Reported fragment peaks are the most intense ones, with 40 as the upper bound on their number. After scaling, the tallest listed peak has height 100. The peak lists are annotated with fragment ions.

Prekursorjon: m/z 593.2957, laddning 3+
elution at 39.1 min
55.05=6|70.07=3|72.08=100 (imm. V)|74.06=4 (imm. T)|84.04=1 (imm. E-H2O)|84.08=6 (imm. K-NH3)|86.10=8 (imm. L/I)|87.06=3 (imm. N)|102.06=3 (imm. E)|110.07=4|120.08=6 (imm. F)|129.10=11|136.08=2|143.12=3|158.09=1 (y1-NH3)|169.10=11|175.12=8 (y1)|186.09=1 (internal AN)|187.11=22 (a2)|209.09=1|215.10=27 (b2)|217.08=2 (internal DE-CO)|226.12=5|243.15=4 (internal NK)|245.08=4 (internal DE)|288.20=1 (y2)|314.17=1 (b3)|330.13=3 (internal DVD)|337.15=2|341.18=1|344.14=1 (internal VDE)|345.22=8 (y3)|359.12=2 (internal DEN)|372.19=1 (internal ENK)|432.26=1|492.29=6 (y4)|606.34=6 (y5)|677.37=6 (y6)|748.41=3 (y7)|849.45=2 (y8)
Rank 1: VDVDENKETAANFGIR
Conf.: very high
Modified residues: none; Monoisotopic mass: 1776.8642 Da; Error: +0.6 ppm; Bond coverage: 10 of 15; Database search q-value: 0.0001; Precursor neutral mass: 1776.865 Da

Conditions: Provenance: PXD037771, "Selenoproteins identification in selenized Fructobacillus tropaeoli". Sample source (organism): Fructobacillus tropaeoli. Sample details: strain: CRL 2034; material: cell-free extract; medium: MRSf; time: 24 h growth; extract: size-exclusion chromatography selenium peak fraction, trypsin digest. The sample was digested using trypsin. Spectra were acquired by HCD fragmentation; the instrument was Q Exactive HF.